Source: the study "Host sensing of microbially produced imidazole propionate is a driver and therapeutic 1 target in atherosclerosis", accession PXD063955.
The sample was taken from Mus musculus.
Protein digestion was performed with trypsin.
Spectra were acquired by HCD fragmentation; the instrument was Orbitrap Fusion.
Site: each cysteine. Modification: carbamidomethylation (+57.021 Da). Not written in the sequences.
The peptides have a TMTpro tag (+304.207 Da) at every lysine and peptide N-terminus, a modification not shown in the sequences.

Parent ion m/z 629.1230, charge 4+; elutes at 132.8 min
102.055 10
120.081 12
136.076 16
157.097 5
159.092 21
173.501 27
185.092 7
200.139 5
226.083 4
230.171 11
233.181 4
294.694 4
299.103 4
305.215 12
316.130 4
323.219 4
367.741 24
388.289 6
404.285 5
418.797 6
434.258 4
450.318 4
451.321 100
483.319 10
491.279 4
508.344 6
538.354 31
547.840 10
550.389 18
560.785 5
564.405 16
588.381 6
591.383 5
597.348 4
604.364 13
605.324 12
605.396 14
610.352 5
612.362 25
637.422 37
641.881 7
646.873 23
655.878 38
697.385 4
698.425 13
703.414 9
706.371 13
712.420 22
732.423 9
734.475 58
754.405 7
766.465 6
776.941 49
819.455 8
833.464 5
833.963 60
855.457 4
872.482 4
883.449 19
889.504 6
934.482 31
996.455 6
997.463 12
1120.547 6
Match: VKEEESLENIPSVK (99%)
PTMs: only the fixed ones
Theoretical neutral mass: 2512.4570 Da
Cleavages seen: 13 of 13
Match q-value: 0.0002
Protein: Rab3 GTPase-activating protein catalytic subunit (Rab3gap1, Q80UJ7)
Protein positions: 792-805
Protein's organism: Mus musculus
Neutral mass: 2512.463 Da
Peaks accounted for: 102.06 is immonium E | 157.10 is PS-CO internal | 185.09 is PS internal | 305.22 is intact tag | 367.74 is y4(2+) | 404.29 is b1 | 418.80 is b2(2+) | 451.32 is y1 | 483.32 is b3(2+) | 547.84 is b4(2+) | 550.39 is y2 | 612.36 is b5(2+) | 637.42 is y3 | 646.87 is b6-H2O(2+) | 655.88 is b6(2+) | 703.41 is b7-H2O(2+) | 712.42 is b7(2+) | 734.48 is y4 | 776.94 is b8(2+) | 833.96 is b9(2+)